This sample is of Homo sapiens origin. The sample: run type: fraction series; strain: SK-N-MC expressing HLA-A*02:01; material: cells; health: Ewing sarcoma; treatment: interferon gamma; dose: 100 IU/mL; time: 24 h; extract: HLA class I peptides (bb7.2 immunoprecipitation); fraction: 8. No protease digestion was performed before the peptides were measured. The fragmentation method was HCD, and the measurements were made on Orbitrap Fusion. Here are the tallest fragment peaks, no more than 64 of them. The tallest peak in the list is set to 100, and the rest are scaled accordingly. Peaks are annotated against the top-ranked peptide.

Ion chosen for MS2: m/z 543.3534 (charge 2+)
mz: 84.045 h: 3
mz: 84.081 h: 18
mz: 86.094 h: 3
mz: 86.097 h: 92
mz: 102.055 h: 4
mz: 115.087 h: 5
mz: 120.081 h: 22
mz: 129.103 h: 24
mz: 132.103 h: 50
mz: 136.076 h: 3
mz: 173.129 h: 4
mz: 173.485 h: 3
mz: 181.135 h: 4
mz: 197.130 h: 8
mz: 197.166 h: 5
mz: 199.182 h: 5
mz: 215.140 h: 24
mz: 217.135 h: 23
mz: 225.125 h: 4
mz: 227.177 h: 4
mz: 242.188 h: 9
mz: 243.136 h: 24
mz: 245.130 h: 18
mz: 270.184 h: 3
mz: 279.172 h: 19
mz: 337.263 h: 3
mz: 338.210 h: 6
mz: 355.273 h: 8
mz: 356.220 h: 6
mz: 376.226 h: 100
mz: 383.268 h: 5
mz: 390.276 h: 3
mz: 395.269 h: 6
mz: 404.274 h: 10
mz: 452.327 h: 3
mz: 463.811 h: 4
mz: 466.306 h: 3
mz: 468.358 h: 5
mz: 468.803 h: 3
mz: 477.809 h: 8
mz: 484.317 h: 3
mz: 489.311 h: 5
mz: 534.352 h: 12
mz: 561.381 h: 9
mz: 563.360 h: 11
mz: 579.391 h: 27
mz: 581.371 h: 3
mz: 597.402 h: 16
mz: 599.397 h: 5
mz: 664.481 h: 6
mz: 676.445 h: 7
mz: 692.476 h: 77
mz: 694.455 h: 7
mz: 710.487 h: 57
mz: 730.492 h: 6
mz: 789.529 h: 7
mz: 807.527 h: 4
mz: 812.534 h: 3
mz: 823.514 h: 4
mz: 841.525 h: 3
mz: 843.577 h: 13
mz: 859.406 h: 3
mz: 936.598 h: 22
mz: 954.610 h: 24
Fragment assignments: 132.103 [y1], 279.172 [y2], 376.226 [y3], 489.311 [y4], 730.492 [y6], 843.577 [y7], 243.136 [b2], 356.220 [b3], 484.317 [b4], 597.402 [b5], 710.487 [b6], 404.274 [b7++], 954.610 [b8], 477.809 [b8++], 225.125 [b2-H2O], 338.210 [b3-H2O], 466.306 [b4-H2O], 579.391 [b5-H2O], 692.476 [b6-H2O], 789.529 [b7-H2O], 395.269 [b7-H2O++], 936.598 [b8-H2O], 468.803 [b8-H2O++], 102.055 [a1], 215.140 [a2], 534.352 [precursor-H2O++], 199.182 [internal LL-CO], 217.135 [internal PF-CO], 227.177 [internal LL], 242.188 [internal LK], 245.130 [internal PF], 355.273 [internal LLK], 452.327 [internal KLIP], 468.358 [internal LLKL], 84.045 [imm(E-H2O)], 84.081 [imm(K-NH3)], 86.097 [imm(L/I)], 120.081 [imm(F)]
Top candidate: ELLKLIPFL [99%]
Calculated monoisotopic mass: 1084.6896 Da; Matched intensity: 84%; Bond coverage: 7 of 8; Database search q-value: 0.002; Neutral mass: 1084.692 Da